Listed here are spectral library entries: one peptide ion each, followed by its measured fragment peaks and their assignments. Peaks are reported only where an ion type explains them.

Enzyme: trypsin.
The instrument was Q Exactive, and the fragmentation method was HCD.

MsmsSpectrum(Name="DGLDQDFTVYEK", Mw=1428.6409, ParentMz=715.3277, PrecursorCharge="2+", mass_to_charge=[101.071,102.055,120.081,129.102,130.086,136.076,147.113,173.056,258.145,268.130,276.155,286.139,401.166,439.219,538.287,639.336,901.430,1012.464,1029.488,1127.494,1144.518], h=[0.35,0.14,0.53,0.38,0.21,1.00,0.46,0.26,0.48,0.14,0.27,0.60,0.28,0.80,0.26,0.28,0.58,0.26,0.42,0.13,0.80], annotation=["imm(Q)","imm(E)","imm(F)","y1-H2O+","y1-NH3+","imm(Y)","y1+","b2+","a3+","b3-H2O+","y2+","b3+","b4+","y3+","y4+","y5+","y7+","y8-NH3+","y8+","y9-NH3+","y9+"])
Reliability: confident, 99%